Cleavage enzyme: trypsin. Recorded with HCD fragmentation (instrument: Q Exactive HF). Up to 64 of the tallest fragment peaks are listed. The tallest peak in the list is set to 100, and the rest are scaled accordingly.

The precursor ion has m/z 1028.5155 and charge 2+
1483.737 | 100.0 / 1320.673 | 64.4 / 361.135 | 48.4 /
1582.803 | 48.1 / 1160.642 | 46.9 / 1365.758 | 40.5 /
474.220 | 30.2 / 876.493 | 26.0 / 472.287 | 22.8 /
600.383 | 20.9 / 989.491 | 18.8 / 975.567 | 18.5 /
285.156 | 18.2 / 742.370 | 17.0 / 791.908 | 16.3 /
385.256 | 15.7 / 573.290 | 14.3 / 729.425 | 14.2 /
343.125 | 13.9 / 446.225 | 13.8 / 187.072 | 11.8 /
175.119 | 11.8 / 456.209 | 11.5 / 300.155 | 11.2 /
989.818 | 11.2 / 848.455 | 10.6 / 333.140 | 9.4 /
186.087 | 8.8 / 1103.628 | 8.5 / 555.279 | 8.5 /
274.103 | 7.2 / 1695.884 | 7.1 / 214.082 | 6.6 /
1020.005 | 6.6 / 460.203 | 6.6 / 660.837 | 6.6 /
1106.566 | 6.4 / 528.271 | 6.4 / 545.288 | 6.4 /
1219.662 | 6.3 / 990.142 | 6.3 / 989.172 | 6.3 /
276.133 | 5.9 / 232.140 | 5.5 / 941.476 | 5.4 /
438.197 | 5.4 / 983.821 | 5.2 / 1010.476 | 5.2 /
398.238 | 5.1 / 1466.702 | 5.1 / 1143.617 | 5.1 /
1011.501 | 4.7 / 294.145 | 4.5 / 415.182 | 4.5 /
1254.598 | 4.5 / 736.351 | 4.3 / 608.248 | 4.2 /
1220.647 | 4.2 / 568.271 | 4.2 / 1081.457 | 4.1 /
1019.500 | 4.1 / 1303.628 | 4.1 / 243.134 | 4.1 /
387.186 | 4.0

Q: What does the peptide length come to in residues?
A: 18 residues long.

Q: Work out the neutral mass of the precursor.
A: (m/z − 1.00728) × 2 = 2055.016 Da.

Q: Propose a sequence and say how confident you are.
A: SSGEIVYC[+57.0215]GQVFEKSPLR (confidence 99%)

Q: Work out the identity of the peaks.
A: 175.12 = y1+ | 186.09 = int GQ | 187.07 = int GE | 214.08 = b3-H2O+ | 243.13 = int EI | 274.10 = int SGE | 285.16 = int GQV | 300.16 = int GEI | 333.14 = a4+ | 343.13 = b4-H2O+ | 361.14 = b4+ | 385.26 = y3+ | 387.19 = int SGEI | 446.23 = a5+ | 456.21 = b5-H2O+ | 472.29 = y4+ | 474.22 = b5+ | 555.28 = b6-H2O+ | 573.29 = b6+ | 600.38 = y5+ | 660.84 = y11++ | 729.43 = y6+ | 736.35 = b7+ | 742.37 = y12++ | 791.91 = y13++ | 848.46 = y14++ | 876.49 = y7+ | 941.48 = y16++ | 975.57 = y8+ | 1019.50 = precursor-H2O++ | 1020.01 = precursor-NH3++ | 1081.46 = b10+ | 1103.63 = y9+ | 1143.62 = y10-NH3+ | 1160.64 = y10+ | 1320.67 = y11+ | 1466.70 = y12-NH3+ | 1483.74 = y12+ | 1582.80 = y13+ | 1695.88 = y14+